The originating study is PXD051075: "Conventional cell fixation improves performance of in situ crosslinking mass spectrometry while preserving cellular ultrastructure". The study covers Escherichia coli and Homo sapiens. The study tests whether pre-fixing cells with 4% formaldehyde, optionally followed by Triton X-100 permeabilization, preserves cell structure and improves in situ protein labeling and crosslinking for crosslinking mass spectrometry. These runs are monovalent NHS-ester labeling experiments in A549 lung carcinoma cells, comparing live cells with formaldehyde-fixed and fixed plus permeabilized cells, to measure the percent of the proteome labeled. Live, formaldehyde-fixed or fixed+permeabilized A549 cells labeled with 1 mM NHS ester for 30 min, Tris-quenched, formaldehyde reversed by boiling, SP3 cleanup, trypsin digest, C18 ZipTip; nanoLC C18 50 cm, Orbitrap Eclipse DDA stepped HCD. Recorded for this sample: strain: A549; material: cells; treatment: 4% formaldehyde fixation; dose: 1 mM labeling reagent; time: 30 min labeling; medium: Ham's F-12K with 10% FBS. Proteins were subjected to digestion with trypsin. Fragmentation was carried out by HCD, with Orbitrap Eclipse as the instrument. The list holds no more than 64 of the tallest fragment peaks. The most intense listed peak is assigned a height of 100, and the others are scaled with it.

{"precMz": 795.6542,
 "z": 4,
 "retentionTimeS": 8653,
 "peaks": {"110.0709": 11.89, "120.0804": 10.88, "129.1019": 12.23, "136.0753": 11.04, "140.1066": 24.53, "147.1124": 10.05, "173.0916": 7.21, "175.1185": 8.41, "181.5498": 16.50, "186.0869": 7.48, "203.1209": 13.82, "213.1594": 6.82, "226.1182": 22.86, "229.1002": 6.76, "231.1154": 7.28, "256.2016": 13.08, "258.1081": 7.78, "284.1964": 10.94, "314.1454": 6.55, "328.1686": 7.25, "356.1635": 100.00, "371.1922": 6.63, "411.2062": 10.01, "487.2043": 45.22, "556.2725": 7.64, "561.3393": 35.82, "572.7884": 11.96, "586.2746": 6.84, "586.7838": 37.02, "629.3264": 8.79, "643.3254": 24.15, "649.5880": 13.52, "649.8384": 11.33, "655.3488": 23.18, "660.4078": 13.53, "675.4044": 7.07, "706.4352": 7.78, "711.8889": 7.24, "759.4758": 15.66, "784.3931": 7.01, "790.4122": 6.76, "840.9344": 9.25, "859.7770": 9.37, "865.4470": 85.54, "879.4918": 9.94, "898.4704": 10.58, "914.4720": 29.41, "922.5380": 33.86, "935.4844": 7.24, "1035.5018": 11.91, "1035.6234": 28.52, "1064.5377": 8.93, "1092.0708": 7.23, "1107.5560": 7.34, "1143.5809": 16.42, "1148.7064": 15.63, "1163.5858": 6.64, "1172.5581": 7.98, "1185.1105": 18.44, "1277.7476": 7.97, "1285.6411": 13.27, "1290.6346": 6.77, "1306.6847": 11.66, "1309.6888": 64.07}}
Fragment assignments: y1 147.11 | y7 914.47 | y11 1309.69 | y11(2+) 655.35 | y12(2+) 711.89 | y19(2+) 1092.07 | y20(2+) 1185.11 | y20(3+) 790.41 | y22(3+) 865.45 | y23(3+) 898.47 | b3 356.16 | b4 487.20 | b5 586.27 | y1-18 129.10 | a2 229.10 | a3 328.17 | GQ internal 186.09 | VM-28 internal 203.12 | IV internal 213.16 | PQ internal 226.12 | VM internal 231.12 | Imm-H 110.07 | Imm-Y 136.08
Plausible peptides:
* C(+39.99)IVMVPQWGTHQTVHLPGQLPQHEYLK | 40%
Measured neutral mass: 3178.588 Da